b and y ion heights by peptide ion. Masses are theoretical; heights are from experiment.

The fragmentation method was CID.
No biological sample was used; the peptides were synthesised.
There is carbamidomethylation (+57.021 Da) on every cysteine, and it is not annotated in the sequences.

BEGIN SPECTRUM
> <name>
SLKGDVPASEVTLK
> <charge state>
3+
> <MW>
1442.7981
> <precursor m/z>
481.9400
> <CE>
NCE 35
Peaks
[201.12,2.0] [b2+]
[260.20,1.0] [y2+]
[300.67,4.0] [b6++]
[338.70,9.0] [y6++]
[349.20,33.0] [b7++]
[361.24,4.0] [y3+]
[384.72,27.0] [b8++]
[386.24,2.0] [b4+]
[422.74,100.0] [y8++]
[428.23,9.0] [b9++]
[460.31,6.0] [y4+]
[472.28,2.0] [y9++]
[492.75,1.0] [b10++]
[501.27,4.0] [b5+]
[542.29,3.0] [b11++]
[589.36,7.0] [y5+]
[592.81,3.0] [b12++]
[600.34,71.0] [b6+]
[622.35,4.0] [y12++]
[649.35,2.0] [b13++]
[676.39,30.0] [y6+]
[678.89,2.0] [y13++]
[747.42,15.0] [y7+]
[768.43,5.0] [b8+]
[844.48,4.0] [y8+]
END SPECTRUM

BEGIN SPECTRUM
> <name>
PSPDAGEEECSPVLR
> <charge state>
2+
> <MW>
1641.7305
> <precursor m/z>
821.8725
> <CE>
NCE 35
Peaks
[397.17,2.0] [b4+]
[468.21,1.0] [b5+]
[484.32,5.0] [y4+]
[571.36,4.0] [y5+]
[623.79,1.0] [y11++]
[654.27,2.0] [b7+]
[729.83,100.0] [y13++]
[731.39,18.0] [y6+]
[773.35,8.0] [y14++]
[783.32,2.0] [b8+]
[860.43,7.0] [y7+]
[912.36,2.0] [b9+]
[989.47,9.0] [y8+]
[1072.39,1.0] [b10+]
[1118.51,3.0] [y9+]
[1159.42,2.0] [b11+]
[1175.54,10.0] [y10+]
[1246.57,8.0] [y11+]
[1361.60,1.0] [y12+]
[1458.65,2.0] [y13+]
[1468.63,2.0] [b14+]
END SPECTRUM

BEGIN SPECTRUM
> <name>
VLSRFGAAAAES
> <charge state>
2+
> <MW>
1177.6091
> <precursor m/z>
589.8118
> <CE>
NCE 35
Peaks
[213.16,2.0] [b2+]
[235.09,5.0] [y2+]
[300.19,3.0] [b3+]
[306.13,5.0] [y3+]
[377.17,4.0] [y4+]
[401.73,2.0] [b8++]
[437.25,9.0] [b9++]
[440.22,2.0] [y9++]
[448.20,4.0] [y5+]
[456.29,11.0] [b4+]
[472.77,15.0] [b10++]
[483.74,7.0] [y10++]
[519.24,8.0] [y6+]
[537.29,100.0] [b11++]
[540.28,3.0] [y11++]
[576.26,2.0] [y7+]
[603.36,3.0] [b5+]
[660.38,4.0] [b6+]
[723.33,3.0] [y8+]
[731.42,9.0] [b7+]
[802.46,15.0] [b8+]
[873.49,32.0] [b9+]
[879.43,1.0] [y9+]
[944.53,28.0] [b10+]
[966.46,10.0] [y10+]
[1073.57,2.0] [b11+]
END SPECTRUM

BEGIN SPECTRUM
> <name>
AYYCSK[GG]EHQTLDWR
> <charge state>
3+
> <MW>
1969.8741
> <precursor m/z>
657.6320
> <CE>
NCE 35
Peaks
[235.11,9.4] [b2+]
[361.20,100.0] [y2+]
[398.17,7.1] [b3+]
[476.23,2.4] [y3+]
[478.24,8.2] [y7++]
[508.71,1.2] [b7++]
[542.76,5.9] [y8++]
[558.20,3.5] [b4+]
[577.24,4.7] [b8++]
[589.31,3.5] [y4+]
[641.27,4.7] [b9++]
[645.23,5.9] [b5+]
[663.83,2.4] [y9++]
[690.36,11.8] [y5+]
[691.79,3.5] [b10++]
[707.35,44.7] [y10++]
[748.34,3.5] [b11++]
[787.36,43.5] [y11++]
[805.85,78.8] [b12++]
[818.42,4.7] [y6+]
[868.89,90.6] [y12++]
[887.37,2.4] [b6+]
[950.43,3.5] [y13++]
[955.47,2.4] [y7+]
[1016.41,3.5] [b7+]
END SPECTRUM

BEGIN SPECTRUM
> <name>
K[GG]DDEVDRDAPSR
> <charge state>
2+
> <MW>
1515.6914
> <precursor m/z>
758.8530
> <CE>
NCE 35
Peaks
[358.17,4.0] [b2+]
[359.20,9.0] [y3+]
[430.24,100.0] [y4+]
[458.24,4.0] [y8++]
[473.20,3.0] [b3+]
[486.72,1.0] [b7++]
[522.76,35.0] [y9++]
[545.27,14.0] [y5+]
[580.27,81.0] [y10++]
[602.24,2.0] [b4+]
[628.28,1.0] [b10++]
[637.78,3.0] [y11++]
[701.31,36.0] [b5+]
[816.34,17.0] [b6+]
[915.46,2.0] [y8+]
[972.44,3.0] [b7+]
[1044.51,2.0] [y9+]
[1087.47,83.0] [b8+]
[1158.50,9.0] [b9+]
[1159.53,3.0] [y10+]
[1342.59,2.0] [b11+]
END SPECTRUM

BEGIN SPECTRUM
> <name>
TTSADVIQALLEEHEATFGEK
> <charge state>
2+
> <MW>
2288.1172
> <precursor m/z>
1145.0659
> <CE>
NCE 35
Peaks
[333.18,5.9] [y3+]
[476.20,8.8] [b5+]
[480.25,17.7] [y4+]
[575.27,17.7] [b6+]
[581.29,27.9] [y5+]
[588.76,4.4] [y10++]
[645.30,5.9] [y11++]
[652.33,35.3] [y6+]
[688.35,5.9] [b7+]
[701.85,8.8] [y12++]
[737.36,5.9] [y13++]
[754.88,5.9] [b14++]
[781.37,41.2] [y7+]
[801.39,7.4] [y14++]
[816.41,11.8] [b8+]
[819.40,1.5] [b15++]
[857.94,11.8] [y15++]
[887.45,38.2] [b9+]
[905.45,7.4] [b17++]
[907.47,69.1] [y16++]
[918.43,57.4] [y8+]
[964.98,29.4] [y17++]
[978.98,8.8] [b18++]
[1000.53,33.8] [b10+]
[1007.49,16.2] [b19++]
[1047.47,60.3] [y9+]
[1072.01,16.2] [b20++]
[1094.54,1.5] [y20++]
[1113.61,82.4] [b11+]
[1176.52,75.0] [y10+]
[1242.66,5.9] [b12+]
[1289.60,100.0] [y11+]
[1371.70,11.8] [b13+]
[1402.68,55.9] [y12+]
[1473.72,36.8] [y13+]
[1508.76,4.4] [b14+]
[1601.78,33.8] [y14+]
[1637.80,13.2] [b15+]
[1708.84,11.8] [b16+]
[1714.86,17.7] [y15+]
[1809.89,7.4] [b17+]
[1813.93,2.9] [y16+]
END SPECTRUM

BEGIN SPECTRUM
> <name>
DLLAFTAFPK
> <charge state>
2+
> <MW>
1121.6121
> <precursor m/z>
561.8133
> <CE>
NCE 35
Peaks
[229.12,45.0] [b2+]
[244.17,28.0] [y2+]
[342.20,43.0] [b3+]
[391.23,66.0] [y3+]
[413.24,44.0] [b4+]
[447.76,24.0] [y8++]
[462.27,14.0] [y4+]
[504.30,3.0] [y9++]
[661.36,9.0] [b6+]
[710.39,76.0] [y6+]
[732.39,37.0] [b7+]
[781.42,100.0] [y7+]
[879.46,32.0] [b8+]
[894.51,58.0] [y8+]
[976.51,2.0] [b9+]
END SPECTRUM

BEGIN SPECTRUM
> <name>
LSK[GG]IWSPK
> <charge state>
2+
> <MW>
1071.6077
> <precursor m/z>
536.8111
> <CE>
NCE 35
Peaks
[201.12,11.0] [b2+]
[244.17,26.0] [y2+]
[259.14,2.0] [y4++]
[315.68,4.0] [y5++]
[331.20,70.0] [y3+]
[371.72,7.0] [b5++]
[415.23,10.0] [b6++]
[436.75,71.0] [y6++]
[443.26,32.0] [b3+]
[463.76,5.0] [b7++]
[480.27,100.0] [y7++]
[517.28,92.0] [y4+]
[556.35,25.0] [b4+]
[630.36,60.0] [y5+]
[742.42,46.0] [b5+]
[829.46,29.0] [b6+]
[872.50,26.0] [y6+]
[926.51,10.0] [b7+]
[959.53,12.0] [y7+]
END SPECTRUM

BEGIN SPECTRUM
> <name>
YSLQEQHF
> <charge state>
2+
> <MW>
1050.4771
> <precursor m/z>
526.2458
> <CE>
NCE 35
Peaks
[166.09,9.0] [y1+]
[251.10,36.0] [b2+]
[303.15,19.0] [y2+]
[344.66,4.0] [y5++]
[364.19,5.0] [b3+]
[401.20,65.0] [y6++]
[431.20,24.0] [y3+]
[443.71,35.0] [b7++]
[444.71,15.0] [y7++]
[492.25,26.0] [b4+]
[560.25,65.0] [y4+]
[621.29,13.0] [b5+]
[688.30,70.0] [y5+]
[749.35,6.0] [b6+]
[801.39,100.0] [y6+]
[886.41,8.0] [b7+]
[888.42,22.0] [y7+]
END SPECTRUM

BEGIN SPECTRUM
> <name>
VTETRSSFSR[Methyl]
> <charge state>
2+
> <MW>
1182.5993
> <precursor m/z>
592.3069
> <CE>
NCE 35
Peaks
[189.13,5.0] [y1+]
[201.12,2.0] [b2+]
[276.17,2.0] [y2+]
[377.20,2.0] [y6++]
[423.24,4.0] [y3+]
[427.73,100.0] [y7++]
[431.21,1.0] [b4+]
[492.25,4.0] [y8++]
[510.27,7.0] [y4+]
[542.77,4.0] [y9++]
[587.31,2.0] [b5+]
[597.30,11.0] [y5+]
[674.35,2.0] [b6+]
[761.38,2.0] [b7+]
[908.45,6.0] [b8+]
[995.48,13.0] [b9+]
END SPECTRUM